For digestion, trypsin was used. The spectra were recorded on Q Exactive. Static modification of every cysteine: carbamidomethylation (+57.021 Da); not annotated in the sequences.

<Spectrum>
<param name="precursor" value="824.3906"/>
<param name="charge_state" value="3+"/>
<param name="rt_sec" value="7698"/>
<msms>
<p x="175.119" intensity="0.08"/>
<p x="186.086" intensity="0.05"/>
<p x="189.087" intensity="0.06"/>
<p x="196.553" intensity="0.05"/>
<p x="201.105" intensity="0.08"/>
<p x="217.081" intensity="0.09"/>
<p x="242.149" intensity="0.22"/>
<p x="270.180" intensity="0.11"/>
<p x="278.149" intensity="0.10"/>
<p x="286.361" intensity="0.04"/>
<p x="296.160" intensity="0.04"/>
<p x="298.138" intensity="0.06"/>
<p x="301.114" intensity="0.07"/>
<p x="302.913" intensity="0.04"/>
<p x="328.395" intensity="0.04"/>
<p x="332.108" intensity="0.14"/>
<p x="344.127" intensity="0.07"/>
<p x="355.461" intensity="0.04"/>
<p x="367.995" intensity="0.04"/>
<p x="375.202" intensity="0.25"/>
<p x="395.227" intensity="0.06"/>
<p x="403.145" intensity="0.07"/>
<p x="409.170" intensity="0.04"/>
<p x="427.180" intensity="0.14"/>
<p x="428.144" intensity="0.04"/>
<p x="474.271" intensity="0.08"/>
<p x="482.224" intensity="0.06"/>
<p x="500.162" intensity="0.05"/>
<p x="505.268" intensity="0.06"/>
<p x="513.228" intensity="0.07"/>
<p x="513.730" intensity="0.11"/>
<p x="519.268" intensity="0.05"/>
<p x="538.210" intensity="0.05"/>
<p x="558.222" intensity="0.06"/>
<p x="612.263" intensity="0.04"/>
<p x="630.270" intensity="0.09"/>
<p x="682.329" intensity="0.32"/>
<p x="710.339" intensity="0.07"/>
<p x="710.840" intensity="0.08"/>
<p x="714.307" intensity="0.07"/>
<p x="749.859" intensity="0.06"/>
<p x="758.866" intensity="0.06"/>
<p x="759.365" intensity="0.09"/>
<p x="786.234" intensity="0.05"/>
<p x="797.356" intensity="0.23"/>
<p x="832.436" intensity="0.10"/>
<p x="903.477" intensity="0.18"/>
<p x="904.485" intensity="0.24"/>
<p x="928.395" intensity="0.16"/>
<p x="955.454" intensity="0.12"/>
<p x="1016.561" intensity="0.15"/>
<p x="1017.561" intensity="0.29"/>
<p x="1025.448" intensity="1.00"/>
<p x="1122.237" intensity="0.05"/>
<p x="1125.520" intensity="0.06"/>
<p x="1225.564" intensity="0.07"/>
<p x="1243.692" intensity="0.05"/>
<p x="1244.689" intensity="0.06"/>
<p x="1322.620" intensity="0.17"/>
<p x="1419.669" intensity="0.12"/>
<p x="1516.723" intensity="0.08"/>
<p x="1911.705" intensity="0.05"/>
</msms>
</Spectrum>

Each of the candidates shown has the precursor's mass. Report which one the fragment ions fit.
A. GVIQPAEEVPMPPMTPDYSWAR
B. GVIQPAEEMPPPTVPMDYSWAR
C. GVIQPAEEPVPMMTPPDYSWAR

B: GVIQPAEEMPPPTVPMDYSWAR. b and y ions matched: 5 for A, 15 for B and 5 for C.

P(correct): 90%
Peak labels:
- y1, 175.119
- internal IQ, 242.149
- b3, 270.180
- internal PPT-H2O, 278.149
- internal PPT, 296.160
- internal PAE, 298.138
- internal PMD, 344.127
- internal PPTV, 395.227
- internal PAEE, 427.180
- y8++, 513.228
- y4, 519.268
- internal PAEEM, 558.222
- y5, 682.329
- y12++, 710.339
- y12++ 13C, 710.840
- y13-H2O++, 749.859
- y13++, 758.866
- y13++ 13C, 759.365
- y6, 797.356
- y7, 928.395
- b9, 955.454
- y8, 1025.448
- y10, 1225.564
- y11, 1322.620
- y12, 1419.669
- y13, 1516.723